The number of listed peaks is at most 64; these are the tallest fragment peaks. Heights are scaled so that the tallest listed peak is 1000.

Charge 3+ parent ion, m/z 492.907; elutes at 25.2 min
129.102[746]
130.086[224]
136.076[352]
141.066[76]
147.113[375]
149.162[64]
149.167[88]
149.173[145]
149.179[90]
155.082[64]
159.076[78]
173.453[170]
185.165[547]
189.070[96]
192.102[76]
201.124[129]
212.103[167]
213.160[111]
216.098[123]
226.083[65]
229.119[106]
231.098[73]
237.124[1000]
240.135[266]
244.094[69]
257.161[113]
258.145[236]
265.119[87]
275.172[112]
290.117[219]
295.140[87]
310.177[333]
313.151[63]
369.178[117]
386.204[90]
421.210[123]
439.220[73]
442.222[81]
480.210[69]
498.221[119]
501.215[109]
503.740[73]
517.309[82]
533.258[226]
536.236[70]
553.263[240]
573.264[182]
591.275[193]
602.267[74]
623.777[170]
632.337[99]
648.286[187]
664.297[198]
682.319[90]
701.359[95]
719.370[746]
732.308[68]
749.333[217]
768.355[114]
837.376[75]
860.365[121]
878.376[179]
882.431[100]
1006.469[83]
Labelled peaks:
- 129.102: y1-H2O
- 185.165: a2
- 147.113: y1
- 258.145: y2-NH3
- 533.258: y4
- 130.086: y1-NH3
- 749.333: y6
- 648.286: y5
- 878.376: y7
- 623.777: y10-H2O^2
- 860.365: y7-H2O
- 257.161: y2-H2O
- 275.172: y2
- 213.160: b2
- 682.319: y11^2
- 386.204: y3-H2O
- 1006.469: y8
- 503.740: y8^2
- 732.308: y6-NH3
Assignment: IVEEKETN[Deamidated]EEQK [99%]
PTMs: deamidation on N8
Molecular formula: C61H101N15O27

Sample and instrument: Taxon: Fusobacterium nucleatum subsp. nucleatum ATCC 23726. Conditions of this sample: strain: ATCC 23726; material: cells; genome: NZ_CP028109.1. Digestion: trypsin. Acquired on Orbitrap Fusion with HCD.